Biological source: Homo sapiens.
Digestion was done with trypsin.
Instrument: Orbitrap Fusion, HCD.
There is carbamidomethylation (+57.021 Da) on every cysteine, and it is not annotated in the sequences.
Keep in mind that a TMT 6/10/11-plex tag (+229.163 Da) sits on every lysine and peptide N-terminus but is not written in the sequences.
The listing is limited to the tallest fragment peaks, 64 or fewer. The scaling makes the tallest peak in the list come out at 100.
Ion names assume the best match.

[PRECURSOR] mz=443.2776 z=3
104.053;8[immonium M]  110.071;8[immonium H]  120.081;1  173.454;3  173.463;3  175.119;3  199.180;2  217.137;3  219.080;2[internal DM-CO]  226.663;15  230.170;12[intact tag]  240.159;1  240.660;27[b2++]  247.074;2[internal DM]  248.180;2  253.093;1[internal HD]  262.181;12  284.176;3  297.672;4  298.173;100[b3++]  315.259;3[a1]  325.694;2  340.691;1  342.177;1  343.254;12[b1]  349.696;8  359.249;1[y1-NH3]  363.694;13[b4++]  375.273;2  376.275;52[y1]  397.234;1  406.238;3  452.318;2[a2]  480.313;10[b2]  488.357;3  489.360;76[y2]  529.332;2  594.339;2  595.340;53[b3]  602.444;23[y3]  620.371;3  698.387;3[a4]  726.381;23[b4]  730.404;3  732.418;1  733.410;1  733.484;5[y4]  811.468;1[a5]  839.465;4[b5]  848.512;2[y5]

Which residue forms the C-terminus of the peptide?
Lysine, K.

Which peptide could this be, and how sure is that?
LHDMIIK, 85%; else LHDMILK, 10%

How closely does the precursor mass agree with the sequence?
We calculate m/z 443.2773, so the error is +0.8 ppm.

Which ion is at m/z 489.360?
The peak at m/z 489.360 belongs to y2, i.e. the last 2 residues (IK), charge 1+.

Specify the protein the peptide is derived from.
ADP-ribosylation factor-like protein 4A (ARL4A, P40617), residues 182 to 188; number of other genes with the same peptide: 1.